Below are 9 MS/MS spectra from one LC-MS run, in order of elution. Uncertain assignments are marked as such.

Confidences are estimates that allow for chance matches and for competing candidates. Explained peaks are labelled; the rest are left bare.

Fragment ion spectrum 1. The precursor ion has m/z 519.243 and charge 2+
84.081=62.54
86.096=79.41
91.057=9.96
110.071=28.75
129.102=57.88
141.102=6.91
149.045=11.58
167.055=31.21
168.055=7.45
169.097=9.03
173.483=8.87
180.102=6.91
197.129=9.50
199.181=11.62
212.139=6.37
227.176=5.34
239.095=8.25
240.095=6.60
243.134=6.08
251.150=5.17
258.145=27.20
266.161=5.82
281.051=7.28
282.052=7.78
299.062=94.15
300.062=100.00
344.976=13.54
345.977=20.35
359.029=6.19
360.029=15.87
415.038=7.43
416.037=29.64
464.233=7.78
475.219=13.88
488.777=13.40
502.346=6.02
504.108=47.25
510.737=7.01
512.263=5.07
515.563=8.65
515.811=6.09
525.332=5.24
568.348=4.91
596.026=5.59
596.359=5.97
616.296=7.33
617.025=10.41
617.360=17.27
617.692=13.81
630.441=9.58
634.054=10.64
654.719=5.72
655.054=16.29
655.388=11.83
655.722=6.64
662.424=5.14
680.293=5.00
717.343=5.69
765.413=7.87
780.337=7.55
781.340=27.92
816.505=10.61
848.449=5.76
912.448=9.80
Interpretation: unassigned

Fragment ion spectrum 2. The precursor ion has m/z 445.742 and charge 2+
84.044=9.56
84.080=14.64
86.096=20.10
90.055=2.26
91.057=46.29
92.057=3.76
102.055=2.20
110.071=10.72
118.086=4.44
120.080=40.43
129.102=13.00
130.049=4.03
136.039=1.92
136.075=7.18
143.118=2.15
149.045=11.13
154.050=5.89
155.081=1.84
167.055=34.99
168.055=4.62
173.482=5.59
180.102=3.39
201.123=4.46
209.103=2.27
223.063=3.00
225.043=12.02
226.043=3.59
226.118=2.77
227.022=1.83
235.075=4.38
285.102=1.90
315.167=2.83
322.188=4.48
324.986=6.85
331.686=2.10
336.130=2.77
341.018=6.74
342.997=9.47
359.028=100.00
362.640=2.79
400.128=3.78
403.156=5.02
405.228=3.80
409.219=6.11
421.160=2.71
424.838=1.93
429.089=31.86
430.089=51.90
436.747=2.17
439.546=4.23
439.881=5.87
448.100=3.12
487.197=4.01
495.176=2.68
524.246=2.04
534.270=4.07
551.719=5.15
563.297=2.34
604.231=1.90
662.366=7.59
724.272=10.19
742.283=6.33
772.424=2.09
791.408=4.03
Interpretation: unknown

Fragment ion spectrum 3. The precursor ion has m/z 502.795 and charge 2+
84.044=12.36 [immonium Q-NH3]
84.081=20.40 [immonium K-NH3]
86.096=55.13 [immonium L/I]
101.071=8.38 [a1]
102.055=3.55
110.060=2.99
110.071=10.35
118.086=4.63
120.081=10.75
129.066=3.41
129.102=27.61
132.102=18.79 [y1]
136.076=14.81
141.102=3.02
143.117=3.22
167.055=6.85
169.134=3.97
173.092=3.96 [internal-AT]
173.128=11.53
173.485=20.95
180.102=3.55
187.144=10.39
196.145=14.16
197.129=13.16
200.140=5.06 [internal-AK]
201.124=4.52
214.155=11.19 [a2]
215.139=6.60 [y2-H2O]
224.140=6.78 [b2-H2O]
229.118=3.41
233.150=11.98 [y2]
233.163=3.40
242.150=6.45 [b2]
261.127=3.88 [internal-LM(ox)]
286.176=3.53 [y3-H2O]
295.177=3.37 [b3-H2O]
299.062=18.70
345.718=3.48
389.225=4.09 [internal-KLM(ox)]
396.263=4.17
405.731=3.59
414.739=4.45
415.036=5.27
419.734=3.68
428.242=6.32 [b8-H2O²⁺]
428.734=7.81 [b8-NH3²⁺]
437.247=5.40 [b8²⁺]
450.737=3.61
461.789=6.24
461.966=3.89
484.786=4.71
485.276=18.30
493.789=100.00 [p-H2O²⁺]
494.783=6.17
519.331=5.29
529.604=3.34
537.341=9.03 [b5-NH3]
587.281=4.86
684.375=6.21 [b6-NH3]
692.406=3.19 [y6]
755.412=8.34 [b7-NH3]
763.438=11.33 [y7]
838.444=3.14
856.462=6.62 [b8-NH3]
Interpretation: QLAKLM(ox)ATL
Certainty: 80%
Also possible: something unlisted - 20%

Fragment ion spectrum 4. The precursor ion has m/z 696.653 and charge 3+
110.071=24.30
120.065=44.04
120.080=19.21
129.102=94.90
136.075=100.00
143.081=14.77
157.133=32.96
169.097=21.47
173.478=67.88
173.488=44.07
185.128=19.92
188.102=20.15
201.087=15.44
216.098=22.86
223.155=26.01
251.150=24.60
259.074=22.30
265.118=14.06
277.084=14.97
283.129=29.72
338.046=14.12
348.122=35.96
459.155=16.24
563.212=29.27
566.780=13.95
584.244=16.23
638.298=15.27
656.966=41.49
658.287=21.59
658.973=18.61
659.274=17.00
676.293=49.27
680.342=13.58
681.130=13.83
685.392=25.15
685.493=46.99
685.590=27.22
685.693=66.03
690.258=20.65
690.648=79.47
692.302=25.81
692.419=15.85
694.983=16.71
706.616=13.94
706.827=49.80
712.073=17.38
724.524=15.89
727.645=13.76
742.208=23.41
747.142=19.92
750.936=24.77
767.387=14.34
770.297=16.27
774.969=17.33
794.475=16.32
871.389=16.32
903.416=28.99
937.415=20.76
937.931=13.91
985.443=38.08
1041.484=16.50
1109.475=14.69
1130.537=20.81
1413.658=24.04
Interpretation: no confident match

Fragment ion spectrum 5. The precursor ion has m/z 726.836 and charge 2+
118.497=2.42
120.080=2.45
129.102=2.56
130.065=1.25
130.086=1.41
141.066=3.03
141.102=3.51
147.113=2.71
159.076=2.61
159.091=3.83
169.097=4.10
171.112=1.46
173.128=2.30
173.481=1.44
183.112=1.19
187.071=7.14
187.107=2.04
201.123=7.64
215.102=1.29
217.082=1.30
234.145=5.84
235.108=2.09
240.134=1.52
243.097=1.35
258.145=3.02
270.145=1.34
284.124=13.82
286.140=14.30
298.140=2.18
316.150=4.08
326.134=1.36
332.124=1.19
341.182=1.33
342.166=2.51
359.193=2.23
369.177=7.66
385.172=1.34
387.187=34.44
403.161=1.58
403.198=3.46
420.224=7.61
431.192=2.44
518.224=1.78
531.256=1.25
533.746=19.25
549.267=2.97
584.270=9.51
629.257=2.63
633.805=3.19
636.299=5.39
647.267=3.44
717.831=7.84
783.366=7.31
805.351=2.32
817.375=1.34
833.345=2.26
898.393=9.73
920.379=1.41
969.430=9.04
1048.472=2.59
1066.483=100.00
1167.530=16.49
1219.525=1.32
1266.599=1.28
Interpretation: unknown

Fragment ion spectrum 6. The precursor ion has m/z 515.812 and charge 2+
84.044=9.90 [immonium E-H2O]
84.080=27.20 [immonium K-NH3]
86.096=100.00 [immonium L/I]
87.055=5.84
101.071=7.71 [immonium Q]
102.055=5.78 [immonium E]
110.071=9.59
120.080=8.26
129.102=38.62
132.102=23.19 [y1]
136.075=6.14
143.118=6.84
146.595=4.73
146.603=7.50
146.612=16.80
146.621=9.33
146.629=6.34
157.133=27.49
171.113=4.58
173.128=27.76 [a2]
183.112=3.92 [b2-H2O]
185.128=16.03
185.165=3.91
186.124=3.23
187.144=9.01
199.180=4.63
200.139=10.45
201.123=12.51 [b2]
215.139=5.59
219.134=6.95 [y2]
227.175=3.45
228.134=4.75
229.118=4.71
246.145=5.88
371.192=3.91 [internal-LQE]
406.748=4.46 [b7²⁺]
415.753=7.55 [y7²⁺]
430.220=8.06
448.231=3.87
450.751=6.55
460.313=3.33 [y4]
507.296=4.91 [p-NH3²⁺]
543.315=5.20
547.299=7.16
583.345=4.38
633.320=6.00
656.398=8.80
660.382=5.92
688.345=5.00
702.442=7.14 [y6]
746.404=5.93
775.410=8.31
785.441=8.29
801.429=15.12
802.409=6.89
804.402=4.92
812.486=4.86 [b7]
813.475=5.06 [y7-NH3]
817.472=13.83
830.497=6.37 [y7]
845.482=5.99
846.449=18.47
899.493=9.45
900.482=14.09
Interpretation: SLQEIKISL
Certainty: 80%
Also possible: something unlisted - 20%

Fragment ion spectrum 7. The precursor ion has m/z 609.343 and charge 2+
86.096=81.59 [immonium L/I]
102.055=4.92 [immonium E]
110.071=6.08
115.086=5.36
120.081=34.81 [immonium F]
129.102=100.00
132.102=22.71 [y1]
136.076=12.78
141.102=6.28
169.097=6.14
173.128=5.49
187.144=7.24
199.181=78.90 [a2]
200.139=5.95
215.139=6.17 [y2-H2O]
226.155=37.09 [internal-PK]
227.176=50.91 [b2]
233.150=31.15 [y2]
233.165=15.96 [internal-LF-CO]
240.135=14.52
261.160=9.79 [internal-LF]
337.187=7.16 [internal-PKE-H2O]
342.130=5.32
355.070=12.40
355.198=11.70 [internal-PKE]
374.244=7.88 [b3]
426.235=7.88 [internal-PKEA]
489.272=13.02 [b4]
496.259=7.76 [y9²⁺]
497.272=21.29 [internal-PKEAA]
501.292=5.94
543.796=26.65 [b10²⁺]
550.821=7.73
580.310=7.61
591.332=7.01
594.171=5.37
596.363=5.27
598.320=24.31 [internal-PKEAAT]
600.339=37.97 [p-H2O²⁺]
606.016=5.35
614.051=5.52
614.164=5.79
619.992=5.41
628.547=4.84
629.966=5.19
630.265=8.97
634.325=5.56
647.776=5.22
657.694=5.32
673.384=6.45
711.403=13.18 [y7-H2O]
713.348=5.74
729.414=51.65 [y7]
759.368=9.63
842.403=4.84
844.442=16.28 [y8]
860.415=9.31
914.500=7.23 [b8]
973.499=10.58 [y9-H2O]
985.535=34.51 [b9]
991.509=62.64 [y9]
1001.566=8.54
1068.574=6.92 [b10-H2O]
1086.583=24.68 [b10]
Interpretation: LLFDPKEAATI
Certainty: 95%
Elemental formula: C57H92N12O17 | Explained intensity: 70% | Bond coverage: 6 of 10 | Order not shown by the fragments: P5-A8

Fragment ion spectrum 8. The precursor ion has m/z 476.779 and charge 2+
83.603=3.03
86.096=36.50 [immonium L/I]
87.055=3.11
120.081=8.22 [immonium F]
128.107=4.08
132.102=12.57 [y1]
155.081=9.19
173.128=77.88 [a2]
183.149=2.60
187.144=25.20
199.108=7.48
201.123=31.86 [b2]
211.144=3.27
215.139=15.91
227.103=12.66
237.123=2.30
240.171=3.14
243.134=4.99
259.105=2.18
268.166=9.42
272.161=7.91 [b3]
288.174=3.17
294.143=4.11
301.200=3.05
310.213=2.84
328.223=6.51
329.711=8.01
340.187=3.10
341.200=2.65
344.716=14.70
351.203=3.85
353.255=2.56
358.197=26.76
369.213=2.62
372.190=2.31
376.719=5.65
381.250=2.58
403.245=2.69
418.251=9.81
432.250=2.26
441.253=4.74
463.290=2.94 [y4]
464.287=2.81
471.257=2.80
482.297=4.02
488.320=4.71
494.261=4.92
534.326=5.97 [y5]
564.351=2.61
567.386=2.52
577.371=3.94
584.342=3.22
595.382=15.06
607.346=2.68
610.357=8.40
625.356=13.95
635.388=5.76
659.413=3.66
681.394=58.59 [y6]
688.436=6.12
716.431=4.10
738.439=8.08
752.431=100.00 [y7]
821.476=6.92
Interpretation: SLAFALAFL
Certainty: 65%
Also possible: GLPTLNPQL - 10%; something unlisted - 25%
Likely interfering peptide: TILPGLPEL (2+, m/z 476.79): 215.139 b2, 328.223 b3, 358.197 y3, 482.297 b5, 595.382 b6, 625.356 y6, 738.439 y7, 821.476 b8

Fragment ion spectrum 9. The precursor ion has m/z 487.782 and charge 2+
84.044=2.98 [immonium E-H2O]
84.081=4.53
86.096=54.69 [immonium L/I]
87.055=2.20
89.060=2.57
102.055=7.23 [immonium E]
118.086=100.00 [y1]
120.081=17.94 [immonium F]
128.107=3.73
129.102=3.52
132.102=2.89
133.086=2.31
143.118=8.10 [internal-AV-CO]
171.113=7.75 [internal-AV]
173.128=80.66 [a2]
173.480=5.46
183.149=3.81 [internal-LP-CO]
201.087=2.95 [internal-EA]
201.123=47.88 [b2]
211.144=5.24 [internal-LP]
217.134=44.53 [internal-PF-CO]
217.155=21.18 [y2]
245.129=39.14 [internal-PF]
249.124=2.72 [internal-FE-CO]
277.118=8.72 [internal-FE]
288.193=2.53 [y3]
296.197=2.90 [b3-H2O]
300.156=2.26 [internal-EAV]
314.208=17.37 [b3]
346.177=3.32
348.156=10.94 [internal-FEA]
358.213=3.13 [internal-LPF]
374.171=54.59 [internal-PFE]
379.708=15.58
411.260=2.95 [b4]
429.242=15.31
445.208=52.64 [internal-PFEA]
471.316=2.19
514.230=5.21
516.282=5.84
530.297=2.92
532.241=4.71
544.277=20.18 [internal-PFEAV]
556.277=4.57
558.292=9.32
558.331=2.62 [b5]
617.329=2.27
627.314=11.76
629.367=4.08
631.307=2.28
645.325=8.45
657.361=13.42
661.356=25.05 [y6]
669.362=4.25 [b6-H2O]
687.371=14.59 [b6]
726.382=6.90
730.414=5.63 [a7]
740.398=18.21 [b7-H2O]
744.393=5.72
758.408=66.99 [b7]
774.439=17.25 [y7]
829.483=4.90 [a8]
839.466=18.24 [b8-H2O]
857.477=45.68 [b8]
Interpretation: SILPFEAVV
Certainty: 98%
Elemental formula: C47H75N9O13 | Explained intensity: 85% | Bond coverage: 7 of 8 | Order not shown by the fragments: S1-I2

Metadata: Origin (species): Homo sapiens. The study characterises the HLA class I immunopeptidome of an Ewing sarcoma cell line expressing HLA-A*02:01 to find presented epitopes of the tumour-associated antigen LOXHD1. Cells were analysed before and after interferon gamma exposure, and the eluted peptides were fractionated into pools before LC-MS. The sample: run type: fraction series; strain: SK-N-MC expressing HLA-A*02:01; material: cells; health: Ewing sarcoma; treatment: interferon gamma; dose: 100 IU/mL; time: 24 h; extract: HLA class I peptides (bb7.2 immunoprecipitation); fraction: 6. No enzymatic digestion preceded the measurement of these peptides. Acquired on Orbitrap Fusion with HCD.